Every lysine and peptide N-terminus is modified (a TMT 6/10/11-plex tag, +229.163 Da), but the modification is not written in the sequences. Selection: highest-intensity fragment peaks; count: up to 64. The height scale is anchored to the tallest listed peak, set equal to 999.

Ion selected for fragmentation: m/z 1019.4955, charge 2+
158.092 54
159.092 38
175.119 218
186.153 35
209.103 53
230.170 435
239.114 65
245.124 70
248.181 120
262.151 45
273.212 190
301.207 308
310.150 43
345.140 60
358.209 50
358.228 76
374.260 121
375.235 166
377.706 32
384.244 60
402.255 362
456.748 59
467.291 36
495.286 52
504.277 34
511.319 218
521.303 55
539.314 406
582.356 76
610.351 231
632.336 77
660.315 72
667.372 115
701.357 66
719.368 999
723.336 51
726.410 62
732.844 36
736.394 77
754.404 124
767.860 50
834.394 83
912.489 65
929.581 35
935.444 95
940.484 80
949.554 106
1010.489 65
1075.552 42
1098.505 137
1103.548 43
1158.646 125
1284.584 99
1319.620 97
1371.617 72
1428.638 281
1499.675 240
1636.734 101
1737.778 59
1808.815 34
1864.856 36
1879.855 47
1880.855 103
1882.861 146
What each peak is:
- 175.119: y1 +R
- 262.151: y2 +S
- 375.235: y3 +L
- 504.277: y4 +E
- 632.336: y6 +GA
- 719.368: y7 +S
- 834.394: y8 +D
- 935.444: y9 +T
- 1098.505: y10 +Y
- 1284.584: y11 +W
- 1371.617: y12 +S
- 1428.638: y13 +G
- 1499.675: y14 +A
- 1636.734: y15 +H
- 1737.778: y16 +T
- 301.207: b1 +A
- 402.255: b2 +T
- 539.314: b3 +H
- 610.351: b4 +A
- 667.372: b5 +G
- 754.404: b6 +S
- 940.484: b7 +W
- 1103.548: b8 +Y
- 1319.620: b10 +TD
- 660.315: b10 2+
- 767.860: b13 2+ +SGA
- 158.092: y1-NH3
- 245.124: y2-NH3
- 358.209: y3-NH3
- 701.357: y7-H2O
- 384.244: b2-H2O
- 521.303: b3-H2O
- 736.394: b6-H2O
- 723.336: b12-H2O 2+
- 273.212: a1
- 374.260: a2
- 511.319: a3
- 582.356: a4
- 726.410: a6
- 912.489: a7
- 1075.552: a8
- 1010.489: p-H2O 2+
- 209.103: int(HA)
- 239.114: int(TH)
- 310.150: int(THA)
- 345.140: int(SGAE)
- 159.092: immonium W
- 230.170: intact tag
Leading candidate: ATHAGSWYTDSGAELSR [99%]
Modified residues: only the fixed ones; Mass error: +0.5 ppm; Cleavages seen: 15 of 16; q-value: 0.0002; Precursor neutral mass: 2036.976 Da

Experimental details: Origin (species): Drosophila melanogaster. Conditions of this sample: run type: fraction series; strain: w1118; material: thorax (skeletal muscle), male; mixed conditions: age 1 week and 8 weeks; fraction: 13. The enzyme used for digestion was trypsin. The instrument in this experiment was Orbitrap Fusion; ions were fragmented by HCD.